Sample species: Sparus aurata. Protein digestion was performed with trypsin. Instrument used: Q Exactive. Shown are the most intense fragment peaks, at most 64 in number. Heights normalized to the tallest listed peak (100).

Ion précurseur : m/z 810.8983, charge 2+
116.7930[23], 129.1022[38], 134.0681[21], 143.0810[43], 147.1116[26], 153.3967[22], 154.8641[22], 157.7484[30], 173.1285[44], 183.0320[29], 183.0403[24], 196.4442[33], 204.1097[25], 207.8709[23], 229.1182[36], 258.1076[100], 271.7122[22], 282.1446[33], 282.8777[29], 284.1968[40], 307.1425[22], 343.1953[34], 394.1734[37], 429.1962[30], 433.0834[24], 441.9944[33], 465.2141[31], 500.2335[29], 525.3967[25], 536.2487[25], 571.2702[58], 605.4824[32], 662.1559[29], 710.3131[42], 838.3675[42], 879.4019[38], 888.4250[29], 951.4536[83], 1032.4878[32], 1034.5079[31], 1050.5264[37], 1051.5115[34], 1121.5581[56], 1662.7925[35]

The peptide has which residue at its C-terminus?
Lysine [K].

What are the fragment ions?
ion	m/z
y1+ +K	147.11
y2+ +C[Carbamidomethyl]	307.14
y3+ +S	394.17
y4+ +A	465.21
y5+ +A	536.25
y7+ +SS	710.31
y8+ +Q	838.37
y9+ +I	951.45
y10+ +V	1050.53
y11+ +A	1121.56
b2+ +AA	143.08
b3+ +D	258.11
b5+ +LE	500.23
b6+ +A	571.27
y1-H2O+	129.10
internal DL	229.12
internal AVI	284.20
internal ADLE	429.20

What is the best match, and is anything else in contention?
AADLEAVIQSSAASC[Carbamidomethyl]K (99%)

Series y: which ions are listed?
y1, y2, y3, y4, y5, y7, y8, y9, y10 and y11.

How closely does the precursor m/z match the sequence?
Taking 810.8985 as the calculated m/z, the error equals -0.3 ppm.